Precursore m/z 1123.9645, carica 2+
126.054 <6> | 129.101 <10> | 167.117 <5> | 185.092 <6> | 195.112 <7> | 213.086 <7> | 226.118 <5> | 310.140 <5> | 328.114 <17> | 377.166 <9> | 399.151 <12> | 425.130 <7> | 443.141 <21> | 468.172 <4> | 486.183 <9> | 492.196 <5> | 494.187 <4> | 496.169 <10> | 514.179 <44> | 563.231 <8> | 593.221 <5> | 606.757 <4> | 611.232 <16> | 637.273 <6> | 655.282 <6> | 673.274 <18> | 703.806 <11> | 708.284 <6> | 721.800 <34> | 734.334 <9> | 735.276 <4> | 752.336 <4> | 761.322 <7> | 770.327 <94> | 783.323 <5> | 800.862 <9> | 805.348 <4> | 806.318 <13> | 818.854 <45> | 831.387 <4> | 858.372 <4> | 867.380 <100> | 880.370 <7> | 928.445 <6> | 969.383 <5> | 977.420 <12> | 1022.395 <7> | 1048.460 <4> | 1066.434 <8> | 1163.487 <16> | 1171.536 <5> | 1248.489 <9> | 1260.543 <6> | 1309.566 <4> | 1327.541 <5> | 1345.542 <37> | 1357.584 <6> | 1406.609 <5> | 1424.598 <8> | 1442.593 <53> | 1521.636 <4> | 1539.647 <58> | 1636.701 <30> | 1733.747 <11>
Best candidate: DPDDAPPPPPPETDAGDADKDD (prob. 99%)
Modifications: none; Calculated mass: 2245.9135 Da; Precursor mass error: +0.4 ppm; Intensity explained: 79%; Cleavages seen: 15 of 21; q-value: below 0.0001; From protein: Outer envelope membrane protein (OM14, Q41041); Species: Pisum sativum; Neutral mass: 2245.914 Da
Explained peaks: y17++ 867.38; y15++ 770.33; y15+ 1539.65; y14+ 1442.59; y16++ 818.85; b5+ 514.18; y13+ 1345.54; y14++ 721.80; y16+ 1636.70; b4+ 443.14; y13++ 673.27; b3+ 328.11; b6+ 611.23; y8+ 806.32; int. PDDA 399.15; y17+ 1733.75; b5-H2O+ 496.17; y12+ 1248.49; y3+ 377.17; a5+ 486.18; y5+ 563.23; int. PP 195.11; b2+ 213.09; b4-H2O+ 425.13; y15-H2O++ 761.32; y10+ 1022.40; b7+ 708.28; a2+ 185.09; b6-H2O+ 593.22; y13-H2O+ 1327.54; int. PP-CO 167.12; y4+ 492.20; y7+ 735.28; y15-H2O+ 1521.64; y17-H2O++ 858.37

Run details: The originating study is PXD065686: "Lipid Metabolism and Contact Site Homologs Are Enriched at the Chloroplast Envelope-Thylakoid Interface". The sample material stems from Lathyrus oleraceus. Experimental condition: material: chloroplast membrane fraction; extract: sucrose gradient membrane fraction, in-gel tryptic digest. Digestion was done with trypsin. Instrument of acquisition: Orbitrap Eclipse.